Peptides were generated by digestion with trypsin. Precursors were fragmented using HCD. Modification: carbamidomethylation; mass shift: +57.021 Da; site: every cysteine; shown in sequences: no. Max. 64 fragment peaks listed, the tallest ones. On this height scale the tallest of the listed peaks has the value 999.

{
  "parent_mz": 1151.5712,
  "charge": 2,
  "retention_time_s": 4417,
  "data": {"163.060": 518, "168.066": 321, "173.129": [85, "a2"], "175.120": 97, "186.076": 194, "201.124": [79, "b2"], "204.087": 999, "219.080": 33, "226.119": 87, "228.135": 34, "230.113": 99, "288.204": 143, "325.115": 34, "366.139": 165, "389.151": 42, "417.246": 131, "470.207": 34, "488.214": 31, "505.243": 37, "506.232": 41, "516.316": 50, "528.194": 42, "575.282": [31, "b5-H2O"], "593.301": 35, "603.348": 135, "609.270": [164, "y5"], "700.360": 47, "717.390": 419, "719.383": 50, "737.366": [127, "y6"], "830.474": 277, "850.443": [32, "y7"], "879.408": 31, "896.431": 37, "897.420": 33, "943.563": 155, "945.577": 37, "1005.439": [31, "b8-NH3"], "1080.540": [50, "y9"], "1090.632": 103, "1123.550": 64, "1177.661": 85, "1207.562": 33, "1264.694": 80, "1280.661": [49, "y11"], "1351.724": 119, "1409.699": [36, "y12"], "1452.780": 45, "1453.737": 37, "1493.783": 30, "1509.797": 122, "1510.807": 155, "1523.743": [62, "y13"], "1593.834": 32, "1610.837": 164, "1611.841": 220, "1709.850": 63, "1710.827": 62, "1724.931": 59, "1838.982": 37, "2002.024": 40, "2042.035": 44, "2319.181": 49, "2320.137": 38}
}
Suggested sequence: TVTQYWNESLTELKPQMSF
Certainty: 90%
PTMs: none
Error: +12.6 ppm
Intensity explained: 11%
Bond coverage: 8 of 18
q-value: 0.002
Termini: one end was not made by the enzyme